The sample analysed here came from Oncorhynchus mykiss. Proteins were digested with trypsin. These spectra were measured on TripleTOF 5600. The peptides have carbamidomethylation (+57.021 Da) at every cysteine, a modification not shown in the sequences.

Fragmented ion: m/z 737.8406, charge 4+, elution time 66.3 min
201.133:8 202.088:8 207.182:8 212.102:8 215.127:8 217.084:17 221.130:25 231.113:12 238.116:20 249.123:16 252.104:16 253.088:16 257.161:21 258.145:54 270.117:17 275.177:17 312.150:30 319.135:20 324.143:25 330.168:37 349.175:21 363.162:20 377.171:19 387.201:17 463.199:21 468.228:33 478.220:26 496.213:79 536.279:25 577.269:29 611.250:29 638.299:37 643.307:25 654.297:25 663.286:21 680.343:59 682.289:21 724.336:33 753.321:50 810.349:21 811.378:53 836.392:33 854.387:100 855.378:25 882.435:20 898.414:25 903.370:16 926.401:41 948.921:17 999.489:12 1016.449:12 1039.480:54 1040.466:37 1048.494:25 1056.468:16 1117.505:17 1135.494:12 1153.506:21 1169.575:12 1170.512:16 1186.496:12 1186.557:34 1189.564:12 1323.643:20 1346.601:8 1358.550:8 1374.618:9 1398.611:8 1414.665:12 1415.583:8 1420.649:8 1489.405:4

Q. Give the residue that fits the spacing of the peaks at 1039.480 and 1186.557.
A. Spacing 147.077 -> phenylalanine (F), residue mass 147.068.

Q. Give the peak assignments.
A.
NP internal	212.102
TF-CO internal	221.130
TF-H2O internal	231.113
TF internal	249.123
y2-H2O+	257.161
y2-NH3+	258.145
y2+	275.177
HW internal	324.143
b6++	377.171
b4+	496.213
y4+	536.279
b10++	577.269
a5+	654.297
y6+	680.343
b5+	682.289
PNHFLD internal	724.336
b6+	753.321
y7+	811.378
b7+	854.387
y15++	898.414
y8+	926.401
y16++	948.921
y9+	1039.480
b10+	1153.506
y10+	1186.557
b12+	1414.665
y12-NH3+	1420.649

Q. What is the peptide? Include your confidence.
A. DKDHWATPTTFNPNHFLDMSGNFQK
Probability correct: 99%
Next best: none in contention

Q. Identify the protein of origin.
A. unspecific monooxygenase (LOC110489891, A0A8C7VI77), residues 398 to 422; the same sequence is also encoded elsewhere (other genes: 1).

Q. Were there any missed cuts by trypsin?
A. Yes, 1; the enzyme did not cut after K2.